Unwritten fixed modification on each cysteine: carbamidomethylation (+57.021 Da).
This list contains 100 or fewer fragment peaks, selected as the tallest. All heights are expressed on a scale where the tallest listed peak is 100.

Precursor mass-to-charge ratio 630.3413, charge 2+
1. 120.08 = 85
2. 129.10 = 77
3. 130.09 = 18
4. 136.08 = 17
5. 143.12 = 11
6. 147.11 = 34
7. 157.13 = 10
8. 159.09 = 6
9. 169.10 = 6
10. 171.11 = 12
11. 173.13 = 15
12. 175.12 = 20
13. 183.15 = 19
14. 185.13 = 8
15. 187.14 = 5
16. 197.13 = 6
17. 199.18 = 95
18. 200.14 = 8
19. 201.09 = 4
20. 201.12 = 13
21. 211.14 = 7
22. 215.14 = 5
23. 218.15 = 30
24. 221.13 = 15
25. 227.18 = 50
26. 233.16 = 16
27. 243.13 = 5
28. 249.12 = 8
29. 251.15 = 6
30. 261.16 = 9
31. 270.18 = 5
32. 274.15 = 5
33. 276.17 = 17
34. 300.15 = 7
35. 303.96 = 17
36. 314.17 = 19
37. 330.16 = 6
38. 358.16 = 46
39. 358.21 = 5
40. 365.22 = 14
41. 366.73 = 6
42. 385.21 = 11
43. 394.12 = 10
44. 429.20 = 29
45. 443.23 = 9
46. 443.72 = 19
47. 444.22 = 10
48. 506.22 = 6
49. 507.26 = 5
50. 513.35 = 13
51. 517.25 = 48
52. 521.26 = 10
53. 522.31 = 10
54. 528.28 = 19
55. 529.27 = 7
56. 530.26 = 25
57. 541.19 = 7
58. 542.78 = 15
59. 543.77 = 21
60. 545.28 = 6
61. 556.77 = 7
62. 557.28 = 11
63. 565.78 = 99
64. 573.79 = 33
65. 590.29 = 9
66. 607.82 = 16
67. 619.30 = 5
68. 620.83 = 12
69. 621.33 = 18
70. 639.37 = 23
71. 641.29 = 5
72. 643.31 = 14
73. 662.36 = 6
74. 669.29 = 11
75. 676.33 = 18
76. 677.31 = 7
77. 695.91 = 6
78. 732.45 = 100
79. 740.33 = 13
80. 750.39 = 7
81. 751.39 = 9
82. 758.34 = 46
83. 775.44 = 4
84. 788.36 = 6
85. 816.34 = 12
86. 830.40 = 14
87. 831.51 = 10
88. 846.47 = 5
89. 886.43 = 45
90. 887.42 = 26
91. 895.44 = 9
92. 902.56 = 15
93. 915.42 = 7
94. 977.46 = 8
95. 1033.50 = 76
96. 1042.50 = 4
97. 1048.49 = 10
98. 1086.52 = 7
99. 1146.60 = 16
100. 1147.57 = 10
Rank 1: ILFKDDYFAK
Chance of being right: 99%
Mods: none
Calculated mass: 1258.6598 Da
Share of listed intensity explained: 45%
Cleavages seen: 9 of 9
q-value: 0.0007
Protein's organism: Homo sapiens
Termini: one end was not made by the enzyme
Order not fixed by the main ion series: none
Marked peaks: 120.08 -> imm(F) | 129.10 -> y1-18 | 130.09 -> y1-17 | 136.08 -> imm(Y) | 147.11 -> y1 | 199.18 -> a2 | 200.14 -> y2-18 | 201.12 -> y2-17 | 218.15 -> y2 | 227.18 -> b2 | 365.22 -> y3 | 394.12 -> internal DDY | 443.72 -> y7^2 | 506.22 -> internal FKDD | 517.25 -> y8^2 | 528.28 -> y4 | 557.28 -> b9^2 | 573.79 -> y9^2 | 621.33 -> precursor-18^2 | 643.31 -> y5 | 740.33 -> y6-18 | 758.34 -> y6 | 886.43 -> y7 | 1033.50 -> y8 | 1146.60 -> y9

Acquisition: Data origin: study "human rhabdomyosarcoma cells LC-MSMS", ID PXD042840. The sample originates from Homo sapiens. Sample details: strain: RD cell line; EV-A71 strain H; material: cells; medium: DMEM with 2% FBS; treatment: EV-A71 infection + Pien Tze Huang; dose: 20 µg/mL Pien Tze Huang; MOI 0.01; time: 24 h. Enzyme: trypsin. These are HCD spectra acquired on Q Exactive HF.